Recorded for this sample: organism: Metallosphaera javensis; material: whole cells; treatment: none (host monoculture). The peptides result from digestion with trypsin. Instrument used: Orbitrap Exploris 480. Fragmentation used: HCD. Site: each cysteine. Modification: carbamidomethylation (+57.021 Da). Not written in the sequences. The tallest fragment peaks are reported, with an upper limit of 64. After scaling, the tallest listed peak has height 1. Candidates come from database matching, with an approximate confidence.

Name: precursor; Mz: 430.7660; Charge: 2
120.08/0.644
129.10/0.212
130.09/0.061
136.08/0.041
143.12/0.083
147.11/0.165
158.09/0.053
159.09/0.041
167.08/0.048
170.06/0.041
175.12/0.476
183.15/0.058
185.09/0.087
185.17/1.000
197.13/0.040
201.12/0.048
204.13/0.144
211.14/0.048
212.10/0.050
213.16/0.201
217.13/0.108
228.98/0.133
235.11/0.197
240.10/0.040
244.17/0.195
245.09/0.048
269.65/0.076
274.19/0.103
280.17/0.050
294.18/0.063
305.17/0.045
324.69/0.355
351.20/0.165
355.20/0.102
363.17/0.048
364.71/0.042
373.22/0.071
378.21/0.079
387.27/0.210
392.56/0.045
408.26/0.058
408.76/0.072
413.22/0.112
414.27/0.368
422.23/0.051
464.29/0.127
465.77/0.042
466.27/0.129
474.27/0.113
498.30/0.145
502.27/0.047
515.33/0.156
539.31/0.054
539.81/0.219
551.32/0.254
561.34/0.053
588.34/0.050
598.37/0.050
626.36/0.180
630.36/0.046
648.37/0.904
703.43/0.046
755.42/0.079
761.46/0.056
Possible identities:
#1 VISFPLGK (fairly confident, 95%)
Modified residues: none
Error: +0.8 ppm
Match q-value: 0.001
Measured neutral mass: 859.517 Da
Peak identities: imm F = 120.08, y1-H2O = 129.10, y1-NH3 = 130.09, y1 = 147.11, int. PL-CO = 183.15, a2 = 185.17, int. IS = 201.12, y2 = 204.13, int. PL = 211.14, b2 = 213.16, int. SF = 235.11, y6^2 = 324.69, y4 = 414.27, y5 = 561.34, y6-H2O = 630.36, y6 = 648.37, y7 = 761.46